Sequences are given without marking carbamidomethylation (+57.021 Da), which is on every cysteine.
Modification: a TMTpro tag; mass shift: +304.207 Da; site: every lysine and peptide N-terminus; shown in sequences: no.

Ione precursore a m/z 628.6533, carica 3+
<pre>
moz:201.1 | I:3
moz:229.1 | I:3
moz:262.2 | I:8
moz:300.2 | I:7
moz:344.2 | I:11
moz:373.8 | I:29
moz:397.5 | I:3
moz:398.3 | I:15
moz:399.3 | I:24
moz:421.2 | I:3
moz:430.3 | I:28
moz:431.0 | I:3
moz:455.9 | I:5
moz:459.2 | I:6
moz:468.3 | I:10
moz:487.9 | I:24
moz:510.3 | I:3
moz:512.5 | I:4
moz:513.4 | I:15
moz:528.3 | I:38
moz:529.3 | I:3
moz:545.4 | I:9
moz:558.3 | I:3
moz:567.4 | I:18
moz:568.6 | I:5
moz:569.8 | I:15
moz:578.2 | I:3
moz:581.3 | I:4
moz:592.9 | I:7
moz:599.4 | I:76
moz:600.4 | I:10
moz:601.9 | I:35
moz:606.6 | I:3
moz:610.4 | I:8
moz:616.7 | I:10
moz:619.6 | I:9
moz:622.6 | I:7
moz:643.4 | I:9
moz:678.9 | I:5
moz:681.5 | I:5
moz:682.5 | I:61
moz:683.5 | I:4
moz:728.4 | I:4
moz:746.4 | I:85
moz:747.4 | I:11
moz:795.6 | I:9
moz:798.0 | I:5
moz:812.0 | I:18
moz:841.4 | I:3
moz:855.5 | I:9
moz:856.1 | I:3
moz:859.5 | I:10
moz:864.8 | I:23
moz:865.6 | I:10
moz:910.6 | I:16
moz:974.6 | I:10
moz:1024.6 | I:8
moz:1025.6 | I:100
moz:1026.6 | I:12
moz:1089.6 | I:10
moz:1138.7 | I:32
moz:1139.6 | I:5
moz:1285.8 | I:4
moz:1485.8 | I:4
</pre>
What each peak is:
- 262.2: y2
- 399.3: y3
- 528.3: y4
- 599.4: y5
- 300.2: y5++
- 746.4: y6
- 373.8: y6++
- 859.5: y7
- 430.3: y7++
- 974.6: y8
- 487.9: y8++
- 1089.6: y9
- 545.4: y9++
- 601.9: y10++
- 468.3: b1
- 567.4: b2
- 682.5: b3
- 795.6: b4
- 398.3: b4++
- 910.6: b5
- 1025.6: b6
- 513.4: b6++
- 1138.7: b7
- 569.8: b7++
- 1285.8: b8
- 643.4: b8++
- 678.9: b9++
- 1485.8: b10
- 812.0: b11++
- 855.5: b12++
- 510.3: y4-H2O
- 581.3: y5-H2O
- 728.4: y6-H2O
- 841.4: y7-H2O
- 421.2: y7-H2O++
- 592.9: y10-H2O++
- 529.3: y4 isotope
- 568.6: b2 isotope
- 600.4: y5 isotope
- 683.5: b3 isotope
- 747.4: y6 isotope
- 1026.6: b6 isotope
- 1139.6: b7 isotope
Putative peptide: YVDLDDLFAEHSR 0.99
Molecular formula: C78[13C]7H127N19[15N]2O27; Calculated mass: 1882.9386 Da; Precursor error: -0.3 ppm; Bonds covered: 12 of 12; Neutral mass: 1882.938 Da; Residues the ladder does not order: none

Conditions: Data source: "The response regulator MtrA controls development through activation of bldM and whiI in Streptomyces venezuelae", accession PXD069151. Species: Streptomyces venezuelae. Experimental condition: strain: NRRL B-65442; material: mycelium from agar colonies; time: 5 days; mixed channels: wild type and mtrA deletion, each on MYM agar and R2YE agar; genome: NZ_CP018074.1. The protein sample was treated with trypsin for digestion. The peptide ions were fragmented by CID; the mass spectrometer was Orbitrap Eclipse. Fragment m/z values are accurate only to about 0.5.